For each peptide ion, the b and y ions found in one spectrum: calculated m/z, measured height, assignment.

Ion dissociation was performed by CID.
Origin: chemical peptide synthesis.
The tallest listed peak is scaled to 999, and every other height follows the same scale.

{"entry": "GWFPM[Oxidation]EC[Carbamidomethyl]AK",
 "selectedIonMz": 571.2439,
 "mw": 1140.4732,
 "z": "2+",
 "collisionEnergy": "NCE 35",
 "masses": [995.375, 924.338, 898.380, 764.307, 751.311, 654.259, 635.265, 542.733, 507.223, 488.229, 449.694, 391.176, 378.181, 376.159, 327.633, 254.115, 244.108, 218.150],
 "heights": [27, 7, 364, 10, 999, 13, 8, 17, 22, 7, 714, 272, 12, 93, 3, 1, 306, 4],
 "annotation": ["b8+", "b7+", "y7+", "b6+", "y6+", "y5+", "b5+", "y8++", "y4+", "b4+", "y7++", "b3+", "y3+", "y6++", "y5++", "y4++", "b2+", "y2+"]}

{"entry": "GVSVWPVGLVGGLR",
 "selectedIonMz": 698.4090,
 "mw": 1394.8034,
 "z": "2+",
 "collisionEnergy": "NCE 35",
 "masses": [1239.721, 1221.699, 1152.689, 1108.615, 1053.620, 1051.594, 994.572, 895.504, 867.541, 782.420, 770.488, 725.398, 671.420, 669.898, 626.330, 620.364, 614.398, 576.848, 529.277, 527.314, 501.314, 434.274, 402.246, 345.224, 343.198, 288.203, 244.129],
 "heights": [7, 9, 18, 4, 389, 10, 49, 30, 999, 16, 30, 47, 92, 17, 20, 65, 24, 21, 236, 205, 134, 9, 54, 13, 50, 2, 12],
 "annotation": ["y12+", "b13+", "y11+", "b12+", "y10+", "b11+", "b10+", "b9+", "y9+", "b8+", "y8+", "b7+", "y7+", "y13++", "b6+", "y12++", "y6+", "y11++", "b5+", "y10++", "y5+", "y9++", "y4+", "y3+", "b4+", "y2+", "b3+"]}

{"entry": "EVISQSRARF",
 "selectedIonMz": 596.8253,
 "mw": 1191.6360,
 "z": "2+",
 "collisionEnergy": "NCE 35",
 "masses": [1063.601, 1027.564, 964.532, 871.463, 851.448, 800.426, 764.416, 644.325, 636.358, 557.293, 549.326, 532.304, 514.286, 482.770, 436.235, 429.234, 426.228, 400.717, 393.224, 382.712, 342.202, 322.187, 318.682, 229.118],
 "heights": [2, 2, 15, 68, 36, 140, 23, 65, 25, 43, 24, 888, 999, 115, 10, 48, 75, 71, 155, 43, 43, 51, 10, 148],
 "annotation": ["y9+", "b9+", "y8+", "b8+", "y7+", "b7+", "y6+", "b6+", "y5+", "b5+", "y4+", "y9++", "b9++", "y8++", "b8++", "b4+", "y7++", "b7++", "y3+", "y6++", "b3+", "y2+", "y5++", "b2+"]}

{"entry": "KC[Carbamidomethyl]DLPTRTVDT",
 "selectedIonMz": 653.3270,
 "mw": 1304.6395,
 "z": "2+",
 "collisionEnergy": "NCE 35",
 "masses": [1186.589, 1177.552, 1071.562, 1017.521, 972.493, 902.494, 871.445, 789.410, 715.344, 692.357, 614.297, 593.798, 591.310, 589.280, 517.244, 486.750, 451.751, 436.226, 435.209, 404.160, 395.209, 358.176, 346.682, 334.161, 307.652, 296.158, 289.133, 235.092],
 "heights": [12, 602, 42, 319, 16, 488, 44, 888, 16, 37, 30, 999, 42, 21, 149, 36, 6, 27, 10, 191, 4, 25, 1, 3, 6, 9, 63, 12],
 "annotation": ["b10+", "y10+", "b9+", "y9+", "b8+", "y8+", "b7+", "y7+", "b6+", "y6+", "b5+", "b10++", "y5+", "y10++", "b4+", "b8++", "y8++", "b7++", "y4+", "b3+", "y7++", "b6++", "y6++", "y3+", "b5++", "y5++", "b2+", "y2+"]}

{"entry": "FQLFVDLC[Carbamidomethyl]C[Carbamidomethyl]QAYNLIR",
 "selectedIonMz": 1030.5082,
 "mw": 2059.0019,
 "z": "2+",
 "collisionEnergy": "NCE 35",
 "masses": [1885.898, 1784.882, 1772.813, 1671.798, 1659.729, 1545.687, 1524.730, 1425.661, 1382.623, 1311.586, 1310.634, 1197.550, 1183.527, 1037.520, 1023.497, 892.945, 877.489, 863.466, 836.403, 762.869, 750.382, 749.430, 713.334, 678.393, 655.821, 635.355, 599.279, 536.287, 519.263, 515.330, 401.287, 389.218, 288.203],
 "heights": [109, 80, 72, 202, 56, 160, 372, 999, 183, 403, 405, 895, 59, 478, 3, 290, 209, 154, 83, 11, 239, 381, 6, 461, 5, 154, 4, 82, 16, 354, 116, 141, 14],
 "annotation": ["b15+", "y14+", "b14+", "y13+", "b13+", "b12+", "y12+", "y11+", "b11+", "b10+", "y10+", "y9+", "b9+", "y8+", "b8+", "y14++", "y7+", "b7+", "y13++", "y12++", "b6+", "y6+", "y11++", "y5+", "y10++", "b5+", "y9++", "b4+", "y8++", "y4+", "y3+", "b3+", "y2+"]}

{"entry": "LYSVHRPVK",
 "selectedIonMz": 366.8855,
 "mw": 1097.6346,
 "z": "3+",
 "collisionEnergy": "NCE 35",
 "masses": [822.494, 756.415, 735.462, 636.394, 600.314, 499.335, 476.772, 463.255, 427.238, 378.711, 368.235, 343.234, 318.701, 300.661, 277.155, 250.171, 246.181, 172.121, 147.113],
 "heights": [2, 6, 9, 160, 19, 140, 209, 70, 12, 69, 28, 138, 31, 12, 999, 595, 8, 3, 82],
 "annotation": ["y7+", "b6+", "y6+", "y5+", "b5+", "y4+", "b8++", "b4+", "b7++", "b6++", "y6++", "y3+", "y5++", "b5++", "b2+", "y4++", "y2+", "y3++", "y1+"]}